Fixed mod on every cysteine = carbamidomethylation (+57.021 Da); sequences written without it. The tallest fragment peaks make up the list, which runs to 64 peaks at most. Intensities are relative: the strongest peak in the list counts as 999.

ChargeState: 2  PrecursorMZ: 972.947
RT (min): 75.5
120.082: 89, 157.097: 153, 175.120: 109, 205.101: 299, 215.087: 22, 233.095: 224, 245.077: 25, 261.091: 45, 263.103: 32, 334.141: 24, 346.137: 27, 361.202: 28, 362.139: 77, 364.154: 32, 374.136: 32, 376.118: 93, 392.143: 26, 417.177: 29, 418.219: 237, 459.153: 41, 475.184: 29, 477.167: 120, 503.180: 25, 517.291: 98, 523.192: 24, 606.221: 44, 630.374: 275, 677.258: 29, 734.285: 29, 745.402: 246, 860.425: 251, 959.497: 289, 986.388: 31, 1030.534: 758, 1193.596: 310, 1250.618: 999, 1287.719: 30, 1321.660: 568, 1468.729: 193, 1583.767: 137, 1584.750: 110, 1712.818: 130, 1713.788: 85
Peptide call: TMEDFAGYAVDDLVGWR (99%)
Modified residues: none; Chemical formula: C87H125N21O28S; Cleavages seen: 15 of 16; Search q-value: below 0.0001; Protein match: Transcription termination/antitermination protein NusA (nusA, Q57AA2); Taxon: Brucella abortus; Precursor neutral mass: 1943.879 Da; Order not fixed by the main ion series: T1-M2
Fragment annotation: 175.120 -> y1, 361.202 -> y2, 418.219 -> y3, 517.291 -> y4, 630.374 -> y5, 745.402 -> y6, 860.425 -> y7, 959.497 -> y8, 1030.534 -> y9, 1193.596 -> y10, 1250.618 -> y11, 1321.660 -> y12, 1468.729 -> y13, 1583.767 -> y14, 1712.818 -> y15, 233.095 -> b2, 362.139 -> b3, 477.167 -> b4, 986.388 -> b9, 215.087 -> b2-H2O, 459.153 -> b4-H2O, 606.221 -> b5-H2O, 677.258 -> b6-H2O, 734.285 -> b7-H2O, 205.101 -> a2, 334.141 -> a3, 157.097 -> int(VG), 245.077 -> int(ED), 261.091 -> int(ME), 263.103 -> int(DF), 374.136 -> int(EDF-H2O), 376.118 -> int(MED), 392.143 -> int(EDF), 523.192 -> int(MEDF), 120.082 -> immonium F

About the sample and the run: The sample was taken from Brucella abortus. Proteins were digested with trypsin. The instrument used was Q Exactive.